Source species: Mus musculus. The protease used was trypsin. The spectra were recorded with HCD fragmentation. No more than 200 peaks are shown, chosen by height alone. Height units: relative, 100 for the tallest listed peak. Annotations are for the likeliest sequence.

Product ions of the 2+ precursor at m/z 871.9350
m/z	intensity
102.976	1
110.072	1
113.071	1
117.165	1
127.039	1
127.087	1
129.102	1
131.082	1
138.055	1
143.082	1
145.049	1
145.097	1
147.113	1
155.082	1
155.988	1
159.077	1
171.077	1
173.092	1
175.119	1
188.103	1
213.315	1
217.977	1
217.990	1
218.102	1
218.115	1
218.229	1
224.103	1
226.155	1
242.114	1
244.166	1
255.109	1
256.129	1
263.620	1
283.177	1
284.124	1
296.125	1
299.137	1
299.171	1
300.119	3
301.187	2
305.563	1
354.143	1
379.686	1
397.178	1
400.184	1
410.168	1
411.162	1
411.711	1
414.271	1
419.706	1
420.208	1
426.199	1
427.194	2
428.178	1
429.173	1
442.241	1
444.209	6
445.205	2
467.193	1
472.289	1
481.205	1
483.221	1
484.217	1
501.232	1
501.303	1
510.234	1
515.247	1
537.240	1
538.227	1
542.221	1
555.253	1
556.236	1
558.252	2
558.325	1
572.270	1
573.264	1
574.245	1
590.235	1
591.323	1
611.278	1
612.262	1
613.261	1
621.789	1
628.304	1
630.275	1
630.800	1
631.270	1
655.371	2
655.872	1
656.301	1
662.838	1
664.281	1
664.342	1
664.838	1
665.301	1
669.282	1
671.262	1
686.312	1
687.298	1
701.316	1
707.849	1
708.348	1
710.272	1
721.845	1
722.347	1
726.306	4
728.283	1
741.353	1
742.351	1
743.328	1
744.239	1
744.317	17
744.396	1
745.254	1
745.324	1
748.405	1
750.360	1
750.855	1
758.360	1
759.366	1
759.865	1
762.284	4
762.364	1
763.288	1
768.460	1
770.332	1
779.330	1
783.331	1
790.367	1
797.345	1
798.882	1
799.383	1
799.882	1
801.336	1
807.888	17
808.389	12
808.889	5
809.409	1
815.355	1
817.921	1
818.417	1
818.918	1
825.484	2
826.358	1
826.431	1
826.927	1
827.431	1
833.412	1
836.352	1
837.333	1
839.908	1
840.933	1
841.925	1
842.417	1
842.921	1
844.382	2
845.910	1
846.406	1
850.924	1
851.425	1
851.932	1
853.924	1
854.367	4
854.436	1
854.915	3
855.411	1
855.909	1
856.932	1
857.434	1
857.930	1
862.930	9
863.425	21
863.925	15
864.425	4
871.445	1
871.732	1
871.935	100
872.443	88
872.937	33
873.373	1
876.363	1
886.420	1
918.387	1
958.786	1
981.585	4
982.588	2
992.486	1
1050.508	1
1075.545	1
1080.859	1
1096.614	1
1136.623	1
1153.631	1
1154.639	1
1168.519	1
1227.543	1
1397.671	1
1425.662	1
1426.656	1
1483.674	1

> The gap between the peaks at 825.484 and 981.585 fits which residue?
Observed difference: 156.101. Matching residue: arginine (R). Residue mass: 156.101.

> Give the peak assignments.
- y1 +K, 147.11
- y2 +P, 244.17
- y3 +G, 301.19
- y4 +I, 414.27
- y5 +S, 501.30
- y6 +G, 558.33
- y8 +PI, 768.46
- y9 +G, 825.48
- y10 +R, 981.59
- y11 +D, 1096.61
- y12 +G, 1153.63
- y13^2+ +R, 655.37
- y15^2+ +GE, 748.41
- b5, 590.24
- b7 +GD, 762.28
- b8 +R, 918.39
- b12^2+, 621.79
- b13^2+ +S, 665.30
- b14^2+ +I, 721.85
- b15^2+ +G, 750.36
- b16^2+ +P, 798.88
- y1-H2O, 129.10
- y2-H2O, 226.16
- y3-H2O, 283.18
- b7-NH3, 745.25
- b11-NH3, 1168.52
- b13-H2O^2+, 656.30
- b14-NH3, 1425.66
- b15-H2O^2+, 741.35
- b16-NH3^2+, 790.37
- parent-H2O^2+, 862.93
- parent-NH3^2+, 863.43
- parent^2+, 871.94
- y13^2+ iso1, 655.87
- b14^2+ iso1, 722.35
- b15^2+ iso1, 750.86
- b7 iso1, 763.29
- b16^2+ iso1, 799.38
- b16^2+ iso2, 799.88
- parent-NH3^2+ iso1, 863.93
- parent-NH3^2+ iso2, 864.43
- parent^2+ iso1, 872.44
- parent^2+ iso2, 872.94
- y10 iso1, 982.59
- y12 iso1, 1154.64
- b14-NH3 iso1, 1426.66

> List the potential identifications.
#1 C[Carbamidomethyl]SGERGDRGPIGSIGPK - 0.99

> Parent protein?
Collagen alpha-3(VI) chain (Col6a3, E9PWQ3), residues 2033 to 2049.

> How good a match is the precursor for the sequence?
Calc. m/z 871.9338, error +1.4 ppm.

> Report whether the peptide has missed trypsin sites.
The count is 2, after R5 and R8.